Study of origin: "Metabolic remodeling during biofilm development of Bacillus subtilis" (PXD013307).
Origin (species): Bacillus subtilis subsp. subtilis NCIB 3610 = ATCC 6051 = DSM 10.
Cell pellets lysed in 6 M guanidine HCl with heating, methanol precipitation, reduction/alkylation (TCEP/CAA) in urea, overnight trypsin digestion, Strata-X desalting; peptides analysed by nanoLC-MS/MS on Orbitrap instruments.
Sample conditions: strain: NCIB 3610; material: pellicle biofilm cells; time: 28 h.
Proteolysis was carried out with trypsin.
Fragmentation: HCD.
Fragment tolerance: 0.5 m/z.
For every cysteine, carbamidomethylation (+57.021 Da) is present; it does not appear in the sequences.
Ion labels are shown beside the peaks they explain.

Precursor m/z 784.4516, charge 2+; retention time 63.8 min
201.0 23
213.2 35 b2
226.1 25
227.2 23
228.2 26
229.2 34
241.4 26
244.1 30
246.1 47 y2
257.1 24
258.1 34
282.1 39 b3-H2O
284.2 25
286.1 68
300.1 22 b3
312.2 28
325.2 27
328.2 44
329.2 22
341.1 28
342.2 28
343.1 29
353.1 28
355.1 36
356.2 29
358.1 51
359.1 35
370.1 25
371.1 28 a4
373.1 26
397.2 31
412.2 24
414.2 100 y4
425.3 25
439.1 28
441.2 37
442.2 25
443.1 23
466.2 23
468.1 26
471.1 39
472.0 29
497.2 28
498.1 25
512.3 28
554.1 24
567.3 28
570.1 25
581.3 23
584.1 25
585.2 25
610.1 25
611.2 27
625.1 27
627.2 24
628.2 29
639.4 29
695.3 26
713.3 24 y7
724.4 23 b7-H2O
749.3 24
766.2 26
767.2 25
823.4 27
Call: IVSVTLELLGEPALN [high]
Modifications: none; Theoretical neutral mass: 1566.8869 Da; Matched intensity: 17%; Bonds covered: 5 of 14